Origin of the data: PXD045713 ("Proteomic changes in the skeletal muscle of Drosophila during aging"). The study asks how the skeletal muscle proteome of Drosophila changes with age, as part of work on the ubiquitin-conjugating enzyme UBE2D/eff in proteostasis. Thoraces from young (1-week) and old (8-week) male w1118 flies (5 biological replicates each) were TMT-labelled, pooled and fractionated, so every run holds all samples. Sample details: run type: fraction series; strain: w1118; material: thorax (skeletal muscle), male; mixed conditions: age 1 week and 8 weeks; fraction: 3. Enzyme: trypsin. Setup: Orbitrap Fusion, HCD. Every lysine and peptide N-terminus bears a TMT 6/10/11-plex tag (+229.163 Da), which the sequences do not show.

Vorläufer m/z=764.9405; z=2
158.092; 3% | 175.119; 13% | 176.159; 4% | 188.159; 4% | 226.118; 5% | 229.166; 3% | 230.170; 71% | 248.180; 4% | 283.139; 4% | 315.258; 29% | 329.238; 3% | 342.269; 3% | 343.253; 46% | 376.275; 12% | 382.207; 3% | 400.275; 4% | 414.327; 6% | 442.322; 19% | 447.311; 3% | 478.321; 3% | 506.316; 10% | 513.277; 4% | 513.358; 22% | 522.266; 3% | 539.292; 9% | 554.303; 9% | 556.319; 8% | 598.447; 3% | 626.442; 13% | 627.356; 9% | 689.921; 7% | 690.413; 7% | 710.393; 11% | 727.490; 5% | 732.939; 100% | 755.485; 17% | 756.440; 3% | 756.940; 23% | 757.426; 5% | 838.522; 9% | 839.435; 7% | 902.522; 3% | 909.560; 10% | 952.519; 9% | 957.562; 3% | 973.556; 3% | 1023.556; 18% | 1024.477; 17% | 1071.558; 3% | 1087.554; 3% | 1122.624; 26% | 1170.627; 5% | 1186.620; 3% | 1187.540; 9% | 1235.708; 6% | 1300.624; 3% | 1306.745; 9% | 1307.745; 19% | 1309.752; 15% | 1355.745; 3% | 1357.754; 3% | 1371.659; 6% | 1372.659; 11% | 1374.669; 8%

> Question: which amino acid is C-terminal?
Arginine, symbol R.

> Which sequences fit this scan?
IVALEM[Oxidation]APQGVR, probability 99%

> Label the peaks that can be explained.
158.09 -> y1-NH3 | 175.12 -> y1 | 230.17 -> cleaved tag | 283.14 -> int(PQG) | 315.26 -> a1 | 343.25 -> b1 | 382.21 -> int(PQGV) | 414.33 -> a2 | 442.32 -> b2 | 513.36 -> b3 | 539.29 -> y5-NH3 | 556.32 -> y5 | 598.45 -> a4 | 626.44 -> b4 | 627.36 -> y6 | 710.39 -> y7-CH4SO | 727.49 -> a5 | 732.94 -> parent-CH4SO^2 | 755.49 -> b5 | 838.52 -> b6-CH4SO | 839.44 -> y8-CH4SO | 902.52 -> b6 | 909.56 -> b7-CH4SO | 952.52 -> y9-CH4SO | 973.56 -> b7 | 1023.56 -> y10-CH4SO | 1087.55 -> y10 | 1122.62 -> y11-CH4SO | 1186.62 -> y11